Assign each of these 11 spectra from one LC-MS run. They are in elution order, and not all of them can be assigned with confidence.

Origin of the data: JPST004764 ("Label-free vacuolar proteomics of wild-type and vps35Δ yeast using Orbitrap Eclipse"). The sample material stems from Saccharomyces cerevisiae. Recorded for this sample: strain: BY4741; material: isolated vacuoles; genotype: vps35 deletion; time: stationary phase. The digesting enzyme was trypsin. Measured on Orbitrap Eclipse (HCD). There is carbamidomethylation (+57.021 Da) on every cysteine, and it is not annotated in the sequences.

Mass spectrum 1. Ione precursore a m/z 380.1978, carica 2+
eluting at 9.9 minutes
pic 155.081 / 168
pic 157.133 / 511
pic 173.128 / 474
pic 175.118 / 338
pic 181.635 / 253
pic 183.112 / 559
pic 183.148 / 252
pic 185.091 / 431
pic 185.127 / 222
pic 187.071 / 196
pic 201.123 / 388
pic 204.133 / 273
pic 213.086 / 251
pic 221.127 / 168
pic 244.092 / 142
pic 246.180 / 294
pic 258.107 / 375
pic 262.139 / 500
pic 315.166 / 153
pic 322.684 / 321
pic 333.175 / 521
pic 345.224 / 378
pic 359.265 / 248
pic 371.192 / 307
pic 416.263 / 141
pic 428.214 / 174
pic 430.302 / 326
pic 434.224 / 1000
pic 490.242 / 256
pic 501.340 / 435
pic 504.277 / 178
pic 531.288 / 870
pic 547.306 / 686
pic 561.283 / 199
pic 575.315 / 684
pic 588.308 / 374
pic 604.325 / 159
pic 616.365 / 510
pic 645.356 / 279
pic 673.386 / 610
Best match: DPLTADK
Certainty: 90%
PTMs: none
Molecular formula: C32H54N8O13
Taxon: Saccharomyces cerevisiae
Assigned peaks:
pic 155.081 / 168 (n/a)
pic 157.133 / 511 (n/a)
pic 173.128 / 474 (n/a)
pic 175.118 / 338 (n/a)
pic 181.635 / 253 (n/a)
pic 183.112 / 559 (n/a)
pic 183.148 / 252 (n/a)
pic 185.091 / 431 (a2)
pic 185.127 / 222 (n/a)
pic 187.071 / 196 (n/a)
pic 201.123 / 388 (n/a)
pic 204.133 / 273 (n/a)
pic 213.086 / 251 (b2)
pic 221.127 / 168 (n/a)
pic 244.092 / 142 (n/a)
pic 246.180 / 294 (n/a)
pic 258.107 / 375 (n/a)
pic 262.139 / 500 (y2)
pic 315.166 / 153 (y3-18)
pic 322.684 / 321 (y6^2)
pic 333.175 / 521 (y3)
pic 345.224 / 378 (n/a)
pic 359.265 / 248 (n/a)
pic 371.192 / 307 (parent-18^2)
pic 416.263 / 141 (n/a)
pic 428.214 / 174 (n/a)
pic 430.302 / 326 (n/a)
pic 434.224 / 1000 (y4)
pic 490.242 / 256 (n/a)
pic 501.340 / 435 (n/a)
pic 504.277 / 178 (n/a)
pic 531.288 / 870 (n/a)
pic 547.306 / 686 (y5)
pic 561.283 / 199 (n/a)
pic 575.315 / 684 (n/a)
pic 588.308 / 374 (n/a)
pic 604.325 / 159 (n/a)
pic 616.365 / 510 (n/a)
pic 645.356 / 279 (n/a)
pic 673.386 / 610 (n/a)

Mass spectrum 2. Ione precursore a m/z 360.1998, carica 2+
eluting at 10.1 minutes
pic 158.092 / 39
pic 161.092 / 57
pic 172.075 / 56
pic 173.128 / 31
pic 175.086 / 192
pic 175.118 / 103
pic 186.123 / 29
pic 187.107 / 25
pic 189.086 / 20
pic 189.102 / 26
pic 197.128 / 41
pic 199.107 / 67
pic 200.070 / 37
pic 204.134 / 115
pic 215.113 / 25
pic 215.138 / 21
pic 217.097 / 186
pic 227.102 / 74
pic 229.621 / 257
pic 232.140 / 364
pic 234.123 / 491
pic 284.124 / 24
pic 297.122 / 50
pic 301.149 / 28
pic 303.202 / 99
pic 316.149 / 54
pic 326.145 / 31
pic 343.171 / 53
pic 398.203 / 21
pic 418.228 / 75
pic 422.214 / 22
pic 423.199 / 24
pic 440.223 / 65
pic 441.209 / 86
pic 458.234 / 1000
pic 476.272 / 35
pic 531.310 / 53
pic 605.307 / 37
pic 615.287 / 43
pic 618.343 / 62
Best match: TSLDVGK
Certainty: 90%
PTMs: none
Molecular formula: C30H54N8O12
Taxon: Saccharomyces cerevisiae
Assigned peaks:
pic 158.092 / 39 (n/a)
pic 161.092 / 57 (a2)
pic 172.075 / 56 (n/a)
pic 173.128 / 31 (n/a)
pic 175.086 / 192 (n/a)
pic 175.118 / 103 (n/a)
pic 186.123 / 29 (y2-18)
pic 187.107 / 25 (y2-17)
pic 189.086 / 20 (b2)
pic 189.102 / 26 (n/a)
pic 197.128 / 41 (n/a)
pic 199.107 / 67 (n/a)
pic 200.070 / 37 (n/a)
pic 204.134 / 115 (y2)
pic 215.113 / 25 (n/a)
pic 215.138 / 21 (n/a)
pic 217.097 / 186 (n/a)
pic 227.102 / 74 (n/a)
pic 229.621 / 257 (n/a)
pic 232.140 / 364 (n/a)
pic 234.123 / 491 (n/a)
pic 284.124 / 24 (n/a)
pic 297.122 / 50 (n/a)
pic 301.149 / 28 (n/a)
pic 303.202 / 99 (y3)
pic 316.149 / 54 (n/a)
pic 326.145 / 31 (n/a)
pic 343.171 / 53 (n/a)
pic 398.203 / 21 (n/a)
pic 418.228 / 75 (y4)
pic 422.214 / 22 (n/a)
pic 423.199 / 24 (n/a)
pic 440.223 / 65 (n/a)
pic 441.209 / 86 (n/a)
pic 458.234 / 1000 (n/a)
pic 476.272 / 35 (n/a)
pic 531.310 / 53 (y5)
pic 605.307 / 37 (n/a)
pic 615.287 / 43 (n/a)
pic 618.343 / 62 (y6)

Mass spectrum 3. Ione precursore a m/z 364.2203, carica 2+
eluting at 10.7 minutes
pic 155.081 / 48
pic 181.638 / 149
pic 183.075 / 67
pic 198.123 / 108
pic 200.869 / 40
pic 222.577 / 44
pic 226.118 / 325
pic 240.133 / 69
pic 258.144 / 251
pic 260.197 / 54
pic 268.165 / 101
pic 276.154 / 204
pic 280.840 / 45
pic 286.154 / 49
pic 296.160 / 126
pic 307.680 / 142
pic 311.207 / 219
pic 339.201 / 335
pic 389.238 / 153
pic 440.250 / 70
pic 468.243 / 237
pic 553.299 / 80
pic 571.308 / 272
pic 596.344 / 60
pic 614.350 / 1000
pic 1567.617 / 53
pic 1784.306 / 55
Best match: unassigned

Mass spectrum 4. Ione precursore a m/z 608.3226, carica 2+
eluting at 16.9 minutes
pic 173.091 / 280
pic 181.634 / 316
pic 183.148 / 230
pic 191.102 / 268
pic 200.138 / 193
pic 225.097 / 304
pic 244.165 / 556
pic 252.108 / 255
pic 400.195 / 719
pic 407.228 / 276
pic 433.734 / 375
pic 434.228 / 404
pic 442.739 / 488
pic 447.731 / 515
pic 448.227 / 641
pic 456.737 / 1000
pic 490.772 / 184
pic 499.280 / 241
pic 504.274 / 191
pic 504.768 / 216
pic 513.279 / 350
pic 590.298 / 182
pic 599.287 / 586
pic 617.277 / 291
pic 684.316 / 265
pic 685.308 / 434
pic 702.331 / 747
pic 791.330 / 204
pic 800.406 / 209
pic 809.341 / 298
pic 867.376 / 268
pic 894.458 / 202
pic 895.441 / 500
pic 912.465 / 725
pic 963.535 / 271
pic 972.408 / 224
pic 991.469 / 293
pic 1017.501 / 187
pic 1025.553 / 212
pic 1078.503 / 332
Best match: unknown
Seems to contain ions of: HSDGSPLDYPK (2+), giving b2 225.097, y2 244.165, y3 407.228, b8 809.341, b9 972.408, y9 991.469, y10 1078.503

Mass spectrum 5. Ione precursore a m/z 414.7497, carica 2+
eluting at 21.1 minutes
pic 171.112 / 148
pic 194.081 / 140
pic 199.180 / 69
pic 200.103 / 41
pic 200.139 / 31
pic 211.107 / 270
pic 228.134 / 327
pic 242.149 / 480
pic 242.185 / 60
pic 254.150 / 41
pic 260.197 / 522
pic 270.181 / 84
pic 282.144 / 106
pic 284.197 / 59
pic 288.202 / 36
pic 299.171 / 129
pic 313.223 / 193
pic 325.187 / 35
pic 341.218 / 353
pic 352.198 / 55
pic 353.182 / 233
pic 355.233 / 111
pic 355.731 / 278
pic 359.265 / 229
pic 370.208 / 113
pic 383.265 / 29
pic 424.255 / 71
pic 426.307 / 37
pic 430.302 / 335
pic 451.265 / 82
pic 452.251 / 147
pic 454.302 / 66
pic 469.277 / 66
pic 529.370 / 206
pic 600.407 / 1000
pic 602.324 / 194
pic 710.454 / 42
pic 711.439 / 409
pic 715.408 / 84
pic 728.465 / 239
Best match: ILNAELR
Certainty: 55%
Assigned peaks:
pic 171.112 / 148 (n/a)
pic 194.081 / 140 (n/a)
pic 199.180 / 69 (a2)
pic 200.103 / 41 (n/a)
pic 200.139 / 31 (n/a)
pic 211.107 / 270 (n/a)
pic 228.134 / 327 (n/a)
pic 242.149 / 480 (n/a)
pic 242.185 / 60 (n/a)
pic 254.150 / 41 (n/a)
pic 260.197 / 522 (n/a)
pic 270.181 / 84 (n/a)
pic 282.144 / 106 (n/a)
pic 284.197 / 59 (n/a)
pic 288.202 / 36 (y2)
pic 299.171 / 129 (n/a)
pic 313.223 / 193 (a3)
pic 325.187 / 35 (n/a)
pic 341.218 / 353 (b3)
pic 352.198 / 55 (n/a)
pic 353.182 / 233 (n/a)
pic 355.233 / 111 (n/a)
pic 355.731 / 278 (n/a)
pic 359.265 / 229 (n/a)
pic 370.208 / 113 (n/a)
pic 383.265 / 29 (n/a)
pic 424.255 / 71 (n/a)
pic 426.307 / 37 (n/a)
pic 430.302 / 335 (n/a)
pic 451.265 / 82 (n/a)
pic 452.251 / 147 (n/a)
pic 454.302 / 66 (n/a)
pic 469.277 / 66 (n/a)
pic 529.370 / 206 (n/a)
pic 600.407 / 1000 (n/a)
pic 602.324 / 194 (y5)
pic 710.454 / 42 (n/a)
pic 711.439 / 409 (n/a)
pic 715.408 / 84 (y6)
pic 728.465 / 239 (n/a)

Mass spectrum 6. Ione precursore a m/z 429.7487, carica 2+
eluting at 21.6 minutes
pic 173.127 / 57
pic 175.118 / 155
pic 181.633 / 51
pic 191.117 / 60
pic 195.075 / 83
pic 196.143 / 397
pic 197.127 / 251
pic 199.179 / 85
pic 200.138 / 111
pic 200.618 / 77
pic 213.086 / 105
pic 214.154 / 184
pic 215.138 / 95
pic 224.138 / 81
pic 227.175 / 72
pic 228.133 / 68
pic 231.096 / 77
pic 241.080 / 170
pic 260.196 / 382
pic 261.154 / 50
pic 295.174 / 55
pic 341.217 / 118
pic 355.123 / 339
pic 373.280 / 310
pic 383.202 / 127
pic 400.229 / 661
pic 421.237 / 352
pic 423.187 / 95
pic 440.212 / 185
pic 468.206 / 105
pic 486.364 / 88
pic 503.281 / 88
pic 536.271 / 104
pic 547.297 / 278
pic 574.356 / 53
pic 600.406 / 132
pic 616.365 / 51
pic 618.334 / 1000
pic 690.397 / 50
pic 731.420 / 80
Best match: EENIILK
Certainty: 90%
PTMs: none
Molecular formula: C38H67N9O13
Taxon: Saccharomyces cerevisiae
Assigned peaks:
pic 173.127 / 57 (n/a)
pic 175.118 / 155 (n/a)
pic 181.633 / 51 (n/a)
pic 191.117 / 60 (n/a)
pic 195.075 / 83 (n/a)
pic 196.143 / 397 (n/a)
pic 197.127 / 251 (n/a)
pic 199.179 / 85 (n/a)
pic 200.138 / 111 (n/a)
pic 200.618 / 77 (n/a)
pic 213.086 / 105 (n/a)
pic 214.154 / 184 (n/a)
pic 215.138 / 95 (n/a)
pic 224.138 / 81 (n/a)
pic 227.175 / 72 (n/a)
pic 228.133 / 68 (n/a)
pic 231.096 / 77 (a2)
pic 241.080 / 170 (b2-18)
pic 260.196 / 382 (y2)
pic 261.154 / 50 (n/a)
pic 295.174 / 55 (n/a)
pic 341.217 / 118 (int. NII)
pic 355.123 / 339 (b3-18)
pic 373.280 / 310 (y3)
pic 383.202 / 127 (n/a)
pic 400.229 / 661 (n/a)
pic 421.237 / 352 (parent-17^2)
pic 423.187 / 95 (n/a)
pic 440.212 / 185 (n/a)
pic 468.206 / 105 (b4-18)
pic 486.364 / 88 (y4)
pic 503.281 / 88 (n/a)
pic 536.271 / 104 (n/a)
pic 547.297 / 278 (n/a)
pic 574.356 / 53 (n/a)
pic 600.406 / 132 (y5)
pic 616.365 / 51 (n/a)
pic 618.334 / 1000 (n/a)
pic 690.397 / 50 (n/a)
pic 731.420 / 80 (n/a)

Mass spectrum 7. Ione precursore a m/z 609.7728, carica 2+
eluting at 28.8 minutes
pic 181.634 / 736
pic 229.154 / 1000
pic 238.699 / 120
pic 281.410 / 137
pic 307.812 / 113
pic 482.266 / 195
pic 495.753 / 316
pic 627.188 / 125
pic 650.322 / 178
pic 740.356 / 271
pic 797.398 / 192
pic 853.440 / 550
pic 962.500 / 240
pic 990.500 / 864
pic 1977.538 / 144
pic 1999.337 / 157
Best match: EYEFYTNPR
Certainty: 80%
Assigned peaks:
pic 181.634 / 736 (n/a)
pic 229.154 / 1000 (n/a)
pic 238.699 / 120 (n/a)
pic 281.410 / 137 (n/a)
pic 307.812 / 113 (n/a)
pic 482.266 / 195 (n/a)
pic 495.753 / 316 (n/a)
pic 627.188 / 125 (n/a)
pic 650.322 / 178 (y5)
pic 740.356 / 271 (n/a)
pic 797.398 / 192 (y6)
pic 853.440 / 550 (n/a)
pic 962.500 / 240 (n/a)
pic 990.500 / 864 (n/a)
pic 1977.538 / 144 (n/a)
pic 1999.337 / 157 (n/a)

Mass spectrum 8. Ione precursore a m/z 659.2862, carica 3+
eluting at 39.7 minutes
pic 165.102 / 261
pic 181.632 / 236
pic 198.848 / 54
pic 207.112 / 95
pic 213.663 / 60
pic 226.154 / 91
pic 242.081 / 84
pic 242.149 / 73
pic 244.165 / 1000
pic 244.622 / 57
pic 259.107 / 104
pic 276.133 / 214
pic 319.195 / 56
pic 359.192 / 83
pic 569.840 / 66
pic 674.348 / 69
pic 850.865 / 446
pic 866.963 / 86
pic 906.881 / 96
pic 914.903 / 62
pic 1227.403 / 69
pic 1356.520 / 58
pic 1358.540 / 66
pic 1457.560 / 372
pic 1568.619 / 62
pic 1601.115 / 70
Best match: no peptide assigned

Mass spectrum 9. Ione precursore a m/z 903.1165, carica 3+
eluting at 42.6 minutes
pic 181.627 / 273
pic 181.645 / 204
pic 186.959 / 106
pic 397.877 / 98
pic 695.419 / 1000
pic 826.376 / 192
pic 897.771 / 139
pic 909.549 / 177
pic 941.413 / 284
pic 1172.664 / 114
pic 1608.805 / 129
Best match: LRLEGHENTGEGNEDFTLPAIAPAR
Certainty: 60%
Assigned peaks:
pic 181.627 / 273 (n/a)
pic 181.645 / 204 (n/a)
pic 186.959 / 106 (n/a)
pic 397.877 / 98 (n/a)
pic 695.419 / 1000 (y7)
pic 826.376 / 192 (b15^2)
pic 897.771 / 139 (n/a)
pic 909.549 / 177 (y9)
pic 941.413 / 284 (b17-18^2)
pic 1172.664 / 114 (n/a)
pic 1608.805 / 129 (n/a)

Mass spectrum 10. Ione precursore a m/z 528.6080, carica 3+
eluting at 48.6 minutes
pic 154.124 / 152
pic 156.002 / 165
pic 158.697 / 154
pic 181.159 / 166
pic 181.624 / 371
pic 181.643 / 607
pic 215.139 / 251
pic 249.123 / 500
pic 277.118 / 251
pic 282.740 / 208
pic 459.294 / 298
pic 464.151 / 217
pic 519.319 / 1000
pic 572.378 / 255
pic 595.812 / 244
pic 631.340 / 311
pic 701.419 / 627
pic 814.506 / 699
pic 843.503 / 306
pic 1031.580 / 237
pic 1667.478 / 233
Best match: unidentified

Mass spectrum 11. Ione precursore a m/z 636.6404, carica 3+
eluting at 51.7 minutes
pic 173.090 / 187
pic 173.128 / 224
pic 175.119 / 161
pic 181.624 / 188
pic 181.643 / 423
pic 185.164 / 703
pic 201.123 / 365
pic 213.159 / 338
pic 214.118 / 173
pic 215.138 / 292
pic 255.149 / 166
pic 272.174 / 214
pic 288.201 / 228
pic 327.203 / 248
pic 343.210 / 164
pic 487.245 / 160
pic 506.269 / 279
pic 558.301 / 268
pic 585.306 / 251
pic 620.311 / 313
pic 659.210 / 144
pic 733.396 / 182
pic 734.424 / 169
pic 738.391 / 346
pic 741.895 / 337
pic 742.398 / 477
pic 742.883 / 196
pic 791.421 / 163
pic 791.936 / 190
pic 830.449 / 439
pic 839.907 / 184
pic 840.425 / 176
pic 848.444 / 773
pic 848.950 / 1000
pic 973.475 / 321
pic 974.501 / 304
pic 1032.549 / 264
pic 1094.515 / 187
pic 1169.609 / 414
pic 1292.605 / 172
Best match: not identified